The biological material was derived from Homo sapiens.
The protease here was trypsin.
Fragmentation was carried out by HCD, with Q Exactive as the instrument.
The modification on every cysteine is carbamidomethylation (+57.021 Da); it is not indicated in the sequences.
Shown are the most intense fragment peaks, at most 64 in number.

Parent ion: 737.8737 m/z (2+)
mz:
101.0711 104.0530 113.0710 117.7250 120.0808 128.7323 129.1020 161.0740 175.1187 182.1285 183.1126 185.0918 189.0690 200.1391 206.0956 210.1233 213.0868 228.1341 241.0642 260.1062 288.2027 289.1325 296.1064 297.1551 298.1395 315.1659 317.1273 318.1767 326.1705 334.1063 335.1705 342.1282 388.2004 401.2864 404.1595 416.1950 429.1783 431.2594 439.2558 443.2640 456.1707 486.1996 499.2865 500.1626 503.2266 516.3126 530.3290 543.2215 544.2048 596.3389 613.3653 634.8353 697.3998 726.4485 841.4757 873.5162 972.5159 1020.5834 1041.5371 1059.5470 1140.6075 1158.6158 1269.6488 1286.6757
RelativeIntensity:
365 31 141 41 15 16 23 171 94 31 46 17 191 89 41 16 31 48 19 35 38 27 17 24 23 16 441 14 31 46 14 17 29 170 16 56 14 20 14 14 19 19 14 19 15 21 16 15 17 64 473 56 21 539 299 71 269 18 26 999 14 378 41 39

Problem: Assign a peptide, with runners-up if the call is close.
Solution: GMQVSMDIPDILR - confident, 99%

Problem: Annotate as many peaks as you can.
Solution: 175.1187 is y1, 288.2027 is y2, 401.2864 is y3, 516.3126 is y4, 613.3653 is y5, 726.4485 is y6, 841.4757 is y7, 972.5159 is y8, 1059.5470 is y9, 1158.6158 is y10, 1286.6757 is y11, 189.0690 is b2, 317.1273 is b3, 416.1950 is b4, 503.2266 is b5, 499.2865 is y4-NH3, 596.3389 is y5-NH3, 1041.5371 is y9-H2O, 1140.6075 is y10-H2O, 1269.6488 is y11-NH3, 634.8353 is y11-H2O++, 486.1996 is b5-NH3, 161.0740 is a2, 289.1325 is a3, 388.2004 is a4, 185.0918 is int. PD-CO, 200.1391 is int. QV-CO, 213.0868 is int. PD, 228.1341 is int. QV, 260.1062 is int. MQ, 297.1551 is int. QVS-H2O, 315.1659 is int. QVS, 326.1705 is int. DIP, 334.1063 is int. SMD, 439.2558 is int. IPDI, 101.0711 is immonium Q, 104.0530 is immonium M

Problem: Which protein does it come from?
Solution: Nebulette (NEBL, O76041), residues 535 to 547.

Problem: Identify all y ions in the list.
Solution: y1, y2, y3, y4, y5, y6, y7, y8, y9, y10 and y11.